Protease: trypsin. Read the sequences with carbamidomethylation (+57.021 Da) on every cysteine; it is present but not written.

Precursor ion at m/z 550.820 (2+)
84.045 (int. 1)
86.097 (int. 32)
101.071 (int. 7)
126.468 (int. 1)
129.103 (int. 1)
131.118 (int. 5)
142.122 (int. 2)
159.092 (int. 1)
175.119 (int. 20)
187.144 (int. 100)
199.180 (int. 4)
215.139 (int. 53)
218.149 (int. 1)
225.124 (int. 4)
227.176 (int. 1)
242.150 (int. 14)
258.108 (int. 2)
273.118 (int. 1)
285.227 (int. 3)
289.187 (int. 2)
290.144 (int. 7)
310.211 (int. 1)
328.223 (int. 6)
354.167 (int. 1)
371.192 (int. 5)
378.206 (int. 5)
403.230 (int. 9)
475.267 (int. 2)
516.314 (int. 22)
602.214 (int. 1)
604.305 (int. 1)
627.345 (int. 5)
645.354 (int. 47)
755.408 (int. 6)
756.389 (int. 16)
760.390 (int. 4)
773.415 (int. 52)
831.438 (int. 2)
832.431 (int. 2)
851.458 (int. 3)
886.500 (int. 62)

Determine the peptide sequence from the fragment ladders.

The uncharged mass of the precursor at m/z 550.820 (2+) is 1099.625 Da.

Beginning at water plus a proton (19.018), read the y ions from the C-terminus:
y1 175.119: +156.101 = R
y2 290.144: +115.025 = D
y3 403.230: +113.086 = L/I
y4 516.314: +113.084 = L/I
y5 645.354: +129.040 = E
y6 773.415: +128.061 = Q
y7 886.500: +113.085 = L/I
Gap between the last y ion and the whole peptide (MH+): 214.13 = possibly L/I + T

The b series goes from the N-terminus, and its starting value is a proton (1.007):
b2 215.139: +214.132 = possibly L/I + T
b3 328.223: +113.084 = L/I

The steps fix <214.132>LQELLDR, where a mass stands for residues that they leave open. Each L may be isoleucine.

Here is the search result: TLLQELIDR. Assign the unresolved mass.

TL weighs 214.132, for the gap of 214.132.
Peptide mass: 1099.624 Da (calculated).

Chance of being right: 99%
Ion assignments: y1+ 175.119; y2+ 290.144; y3+ 403.230; y4+ 516.314; y5+ 645.354; y6+ 773.415; y7+ 886.500; b2+ 215.139; b3+ 328.223; y2-NH3+ 273.118; y5-H2O+ 627.345; y6-H2O+ 755.408; y6-NH3+ 756.389; y6-H2O++ 378.206; b3-H2O+ 310.211; a2+ 187.144; int(LL-CO) 199.180; int(LL) 227.176; int(LQ) 242.150; int(QE) 258.108; int(LQE) 371.192; Imm-E-H2O 84.045; Imm-L/I 86.097; Imm-Q 101.071